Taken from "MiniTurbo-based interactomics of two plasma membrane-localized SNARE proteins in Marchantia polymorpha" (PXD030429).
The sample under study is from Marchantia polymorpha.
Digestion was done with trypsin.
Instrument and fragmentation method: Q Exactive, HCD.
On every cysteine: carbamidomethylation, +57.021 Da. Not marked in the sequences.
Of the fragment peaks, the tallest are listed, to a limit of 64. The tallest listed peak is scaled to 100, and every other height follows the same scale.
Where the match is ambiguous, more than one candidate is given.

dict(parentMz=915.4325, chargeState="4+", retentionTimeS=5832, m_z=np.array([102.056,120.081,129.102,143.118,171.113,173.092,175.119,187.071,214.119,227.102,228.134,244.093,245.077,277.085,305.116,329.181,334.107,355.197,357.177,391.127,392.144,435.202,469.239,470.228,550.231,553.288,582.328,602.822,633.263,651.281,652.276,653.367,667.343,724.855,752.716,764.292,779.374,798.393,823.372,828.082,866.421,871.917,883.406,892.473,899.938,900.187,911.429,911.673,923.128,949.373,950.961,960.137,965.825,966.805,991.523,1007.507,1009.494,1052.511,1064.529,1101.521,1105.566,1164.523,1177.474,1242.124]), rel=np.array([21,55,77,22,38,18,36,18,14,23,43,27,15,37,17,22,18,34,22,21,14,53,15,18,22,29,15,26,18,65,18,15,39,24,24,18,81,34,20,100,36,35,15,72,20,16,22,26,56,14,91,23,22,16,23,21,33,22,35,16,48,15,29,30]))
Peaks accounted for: 102.056 -> Imm-E | 120.081 -> Imm-F | 143.118 -> a2 | 171.113 -> b2 | 175.119 -> y1 | 187.071 -> internal GE | 214.119 -> internal VN | 227.102 -> internal PE | 228.134 -> b3 | 244.093 -> internal GGE | 245.077 -> internal DE | 277.085 -> internal EM[+15.9949] | 329.181 -> a4 | 334.107 -> internal GEM[+15.9949] | 355.197 -> internal PEK | 357.177 -> b4 | 391.127 -> internal GGEM[+15.9949] | 392.144 -> internal FDE | 435.202 -> y3 | 469.239 -> internal PEKN | 470.228 -> internal DPEK | 550.231 -> y4 | 553.288 -> y9²⁺ | 582.328 -> internal PEKNL | 602.822 -> y10²⁺ | 633.263 -> b6 | 651.281 -> y5 | 653.367 -> internal PEKNLA | 667.343 -> y11²⁺ | 724.855 -> y12²⁺ | 752.716 -> y19³⁺ | 764.292 -> b7 | 779.374 -> y6 | 798.393 -> y13²⁺ | 823.372 -> b15²⁺ | 828.082 -> y21³⁺ | 866.421 -> y22³⁺ | 871.917 -> y14²⁺ | 923.128 -> y24³⁺ | 949.373 -> b9 | 950.961 -> y16²⁺ | 965.825 -> y25³⁺ | 991.523 -> y8 | 1007.507 -> y17²⁺ | 1009.494 -> y26³⁺ | 1052.511 -> y27³⁺ | 1064.529 -> y18²⁺ | 1101.521 -> y28³⁺ | 1105.566 -> y9 | 1177.474 -> b11
Assignment: LGGEM[+15.9949]EMQGIDPEKNLASFFDEVNVIKTDMER - low, 60%; or LGGEMEM[+15.9949]QGIDPEKNLASFFDEVNVIKTDMER - low, 40%
These differ only in where the modification sits.
Precursor neutral mass: 3657.701 Da